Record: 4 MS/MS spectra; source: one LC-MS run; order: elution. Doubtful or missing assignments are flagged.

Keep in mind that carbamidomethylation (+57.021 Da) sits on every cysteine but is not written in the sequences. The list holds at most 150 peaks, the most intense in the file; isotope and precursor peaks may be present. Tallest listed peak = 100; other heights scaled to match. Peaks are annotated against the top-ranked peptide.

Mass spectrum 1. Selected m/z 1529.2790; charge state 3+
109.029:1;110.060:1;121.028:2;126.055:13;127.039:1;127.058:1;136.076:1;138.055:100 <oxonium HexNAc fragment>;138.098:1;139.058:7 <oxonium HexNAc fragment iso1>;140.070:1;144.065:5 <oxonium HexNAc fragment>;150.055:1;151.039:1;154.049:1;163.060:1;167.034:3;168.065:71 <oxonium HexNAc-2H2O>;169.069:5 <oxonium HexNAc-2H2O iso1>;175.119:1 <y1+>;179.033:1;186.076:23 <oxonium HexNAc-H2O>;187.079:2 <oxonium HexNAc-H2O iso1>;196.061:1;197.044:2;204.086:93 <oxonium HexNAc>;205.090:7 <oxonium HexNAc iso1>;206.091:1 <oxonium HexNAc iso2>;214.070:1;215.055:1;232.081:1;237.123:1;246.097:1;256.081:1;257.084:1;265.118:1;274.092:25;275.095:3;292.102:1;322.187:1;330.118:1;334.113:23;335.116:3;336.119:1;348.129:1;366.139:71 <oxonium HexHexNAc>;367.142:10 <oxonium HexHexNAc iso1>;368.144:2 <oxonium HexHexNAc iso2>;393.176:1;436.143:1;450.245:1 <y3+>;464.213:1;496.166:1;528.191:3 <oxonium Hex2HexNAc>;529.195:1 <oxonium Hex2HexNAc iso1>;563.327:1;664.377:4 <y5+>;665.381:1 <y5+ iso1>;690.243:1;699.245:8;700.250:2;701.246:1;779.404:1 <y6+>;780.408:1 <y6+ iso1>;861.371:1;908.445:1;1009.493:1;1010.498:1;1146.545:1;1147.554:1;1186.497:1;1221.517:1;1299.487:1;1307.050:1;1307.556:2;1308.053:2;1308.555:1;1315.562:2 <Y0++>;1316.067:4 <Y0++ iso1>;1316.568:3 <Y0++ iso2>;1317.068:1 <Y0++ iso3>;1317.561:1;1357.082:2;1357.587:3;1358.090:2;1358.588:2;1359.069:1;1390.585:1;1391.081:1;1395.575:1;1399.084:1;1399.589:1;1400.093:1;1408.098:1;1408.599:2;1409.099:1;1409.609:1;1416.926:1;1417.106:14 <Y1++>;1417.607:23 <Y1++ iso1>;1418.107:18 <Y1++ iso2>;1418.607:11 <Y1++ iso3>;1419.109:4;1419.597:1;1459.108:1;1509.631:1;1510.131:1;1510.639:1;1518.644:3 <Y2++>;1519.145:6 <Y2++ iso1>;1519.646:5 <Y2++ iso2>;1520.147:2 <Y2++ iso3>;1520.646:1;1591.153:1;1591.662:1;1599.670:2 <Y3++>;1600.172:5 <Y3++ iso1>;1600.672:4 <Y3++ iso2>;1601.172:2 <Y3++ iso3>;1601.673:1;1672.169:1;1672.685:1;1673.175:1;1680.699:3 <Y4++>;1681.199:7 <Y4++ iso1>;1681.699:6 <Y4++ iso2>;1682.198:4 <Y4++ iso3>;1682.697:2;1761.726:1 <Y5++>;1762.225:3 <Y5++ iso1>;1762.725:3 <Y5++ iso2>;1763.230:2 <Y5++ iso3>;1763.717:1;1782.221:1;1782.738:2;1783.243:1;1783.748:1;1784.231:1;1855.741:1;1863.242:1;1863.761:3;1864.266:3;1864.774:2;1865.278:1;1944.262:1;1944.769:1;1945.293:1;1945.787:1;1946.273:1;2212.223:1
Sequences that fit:
1. TYQASYFYCDANHTEDTIQFR plus an N-glycan near 1956 Da; its composition is open (prob. 90%)

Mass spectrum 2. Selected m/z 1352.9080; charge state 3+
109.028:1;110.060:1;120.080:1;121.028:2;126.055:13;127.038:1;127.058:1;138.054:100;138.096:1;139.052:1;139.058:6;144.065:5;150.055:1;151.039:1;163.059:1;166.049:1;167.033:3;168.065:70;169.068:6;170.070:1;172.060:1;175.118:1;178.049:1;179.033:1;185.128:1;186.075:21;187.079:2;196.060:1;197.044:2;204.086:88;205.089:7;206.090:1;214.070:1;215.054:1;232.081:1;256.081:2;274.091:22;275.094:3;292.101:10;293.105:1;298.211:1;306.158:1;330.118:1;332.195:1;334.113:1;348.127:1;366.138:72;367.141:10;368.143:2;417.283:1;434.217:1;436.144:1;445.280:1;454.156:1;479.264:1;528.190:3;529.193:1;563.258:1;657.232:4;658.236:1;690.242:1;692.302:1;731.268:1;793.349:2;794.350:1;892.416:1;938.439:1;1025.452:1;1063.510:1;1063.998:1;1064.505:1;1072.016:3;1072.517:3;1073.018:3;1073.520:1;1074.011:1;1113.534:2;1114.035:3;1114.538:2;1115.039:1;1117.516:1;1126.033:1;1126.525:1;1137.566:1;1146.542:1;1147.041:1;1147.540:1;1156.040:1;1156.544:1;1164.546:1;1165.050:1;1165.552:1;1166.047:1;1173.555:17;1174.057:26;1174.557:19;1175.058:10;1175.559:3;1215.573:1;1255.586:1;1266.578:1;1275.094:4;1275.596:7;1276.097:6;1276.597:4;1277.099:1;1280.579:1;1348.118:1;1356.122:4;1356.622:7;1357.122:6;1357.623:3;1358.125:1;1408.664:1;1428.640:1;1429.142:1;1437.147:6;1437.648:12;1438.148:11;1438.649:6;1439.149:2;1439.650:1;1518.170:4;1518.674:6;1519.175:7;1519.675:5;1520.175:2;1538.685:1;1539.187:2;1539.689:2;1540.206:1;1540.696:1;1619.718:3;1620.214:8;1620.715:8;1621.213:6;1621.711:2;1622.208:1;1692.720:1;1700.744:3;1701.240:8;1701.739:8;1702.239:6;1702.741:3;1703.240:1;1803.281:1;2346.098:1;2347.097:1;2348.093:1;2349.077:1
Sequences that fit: no peptide assigned

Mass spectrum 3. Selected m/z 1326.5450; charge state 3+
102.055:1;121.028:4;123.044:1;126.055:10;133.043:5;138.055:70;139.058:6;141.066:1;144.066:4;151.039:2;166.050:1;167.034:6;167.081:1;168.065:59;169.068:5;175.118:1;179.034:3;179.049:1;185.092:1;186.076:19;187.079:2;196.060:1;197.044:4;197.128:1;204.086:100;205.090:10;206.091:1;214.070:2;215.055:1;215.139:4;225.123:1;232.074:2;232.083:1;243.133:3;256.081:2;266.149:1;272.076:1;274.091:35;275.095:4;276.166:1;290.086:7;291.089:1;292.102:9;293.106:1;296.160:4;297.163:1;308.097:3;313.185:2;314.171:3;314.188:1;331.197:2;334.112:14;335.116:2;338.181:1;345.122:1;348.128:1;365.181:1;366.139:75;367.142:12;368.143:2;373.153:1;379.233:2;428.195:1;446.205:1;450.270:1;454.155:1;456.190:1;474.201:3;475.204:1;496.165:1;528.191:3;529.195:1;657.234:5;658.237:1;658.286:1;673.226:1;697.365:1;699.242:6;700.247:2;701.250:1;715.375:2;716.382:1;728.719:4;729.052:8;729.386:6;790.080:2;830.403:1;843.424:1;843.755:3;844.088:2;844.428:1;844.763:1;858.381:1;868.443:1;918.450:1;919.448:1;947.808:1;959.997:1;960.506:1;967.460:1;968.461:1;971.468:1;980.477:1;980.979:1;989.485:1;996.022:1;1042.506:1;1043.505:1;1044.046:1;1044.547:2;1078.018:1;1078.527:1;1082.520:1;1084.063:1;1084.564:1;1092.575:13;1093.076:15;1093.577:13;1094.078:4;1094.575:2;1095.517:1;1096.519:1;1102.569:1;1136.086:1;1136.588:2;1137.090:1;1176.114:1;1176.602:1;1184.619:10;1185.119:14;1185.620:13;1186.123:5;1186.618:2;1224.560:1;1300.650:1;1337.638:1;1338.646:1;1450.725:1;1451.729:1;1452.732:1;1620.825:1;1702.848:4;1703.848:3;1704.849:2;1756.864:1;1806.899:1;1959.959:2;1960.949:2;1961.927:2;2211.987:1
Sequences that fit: unidentified

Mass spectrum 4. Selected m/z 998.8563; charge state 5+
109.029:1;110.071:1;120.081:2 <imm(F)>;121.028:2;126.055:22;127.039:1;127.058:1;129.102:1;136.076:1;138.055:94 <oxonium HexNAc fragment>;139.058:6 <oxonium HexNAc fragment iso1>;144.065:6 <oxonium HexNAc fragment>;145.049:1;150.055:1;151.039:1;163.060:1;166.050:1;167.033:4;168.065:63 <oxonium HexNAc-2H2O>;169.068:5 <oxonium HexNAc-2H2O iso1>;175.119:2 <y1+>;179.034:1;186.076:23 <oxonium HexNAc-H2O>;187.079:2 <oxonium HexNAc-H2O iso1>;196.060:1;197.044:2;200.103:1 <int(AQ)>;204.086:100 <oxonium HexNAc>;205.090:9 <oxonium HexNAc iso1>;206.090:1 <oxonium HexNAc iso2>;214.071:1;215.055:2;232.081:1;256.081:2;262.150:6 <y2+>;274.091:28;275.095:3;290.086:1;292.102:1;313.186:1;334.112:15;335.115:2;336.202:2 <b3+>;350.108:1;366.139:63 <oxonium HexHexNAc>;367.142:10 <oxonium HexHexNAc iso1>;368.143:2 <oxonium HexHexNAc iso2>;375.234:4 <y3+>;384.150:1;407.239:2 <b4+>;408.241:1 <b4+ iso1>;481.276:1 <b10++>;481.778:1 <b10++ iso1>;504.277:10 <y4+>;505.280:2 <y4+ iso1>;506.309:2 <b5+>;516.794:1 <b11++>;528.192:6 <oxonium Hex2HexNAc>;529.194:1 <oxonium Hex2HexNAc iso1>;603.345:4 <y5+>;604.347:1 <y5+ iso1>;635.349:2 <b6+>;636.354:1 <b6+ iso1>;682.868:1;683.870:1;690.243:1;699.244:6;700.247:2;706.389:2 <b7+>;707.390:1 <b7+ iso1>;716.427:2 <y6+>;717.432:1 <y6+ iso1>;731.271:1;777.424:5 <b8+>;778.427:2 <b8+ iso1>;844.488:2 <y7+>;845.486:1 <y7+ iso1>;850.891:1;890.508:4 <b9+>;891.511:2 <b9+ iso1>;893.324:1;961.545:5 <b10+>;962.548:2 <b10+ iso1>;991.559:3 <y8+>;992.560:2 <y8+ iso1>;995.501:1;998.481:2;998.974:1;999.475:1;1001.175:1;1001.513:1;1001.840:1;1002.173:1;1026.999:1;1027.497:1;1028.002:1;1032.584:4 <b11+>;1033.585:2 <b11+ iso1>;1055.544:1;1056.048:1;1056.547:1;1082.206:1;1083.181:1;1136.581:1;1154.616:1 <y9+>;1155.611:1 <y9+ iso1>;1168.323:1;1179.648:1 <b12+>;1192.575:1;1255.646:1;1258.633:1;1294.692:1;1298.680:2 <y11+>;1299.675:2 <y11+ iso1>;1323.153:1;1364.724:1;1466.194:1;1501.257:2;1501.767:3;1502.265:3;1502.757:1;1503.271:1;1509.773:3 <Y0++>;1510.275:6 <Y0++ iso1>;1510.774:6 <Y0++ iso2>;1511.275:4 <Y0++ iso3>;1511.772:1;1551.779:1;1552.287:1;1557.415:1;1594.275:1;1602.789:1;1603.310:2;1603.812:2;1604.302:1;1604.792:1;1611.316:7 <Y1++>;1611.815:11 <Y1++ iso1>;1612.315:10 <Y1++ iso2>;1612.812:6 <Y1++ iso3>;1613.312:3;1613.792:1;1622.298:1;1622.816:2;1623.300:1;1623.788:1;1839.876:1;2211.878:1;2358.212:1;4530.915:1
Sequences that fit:
1. VVHAVEAALAAFNAQNNGSYFQLVEISR, glycosylated (about 1972 Da of glycan, composition uncertain) (prob. 90%)

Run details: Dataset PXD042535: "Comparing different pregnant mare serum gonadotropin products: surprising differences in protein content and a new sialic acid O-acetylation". Organism: Equus caballus. The study compares the protein composition and the site-specific N-glycosylation of four commercial pregnant mare serum gonadotropin (equine chorionic gonadotropin) products by proteomics. Each product is one run, analysed for protein identification and glycopeptides. Sample conditions: material: pregnant mare serum gonadotropin product; product: company D. The enzyme used for digestion was trypsin. The spectra were recorded on Q Exactive.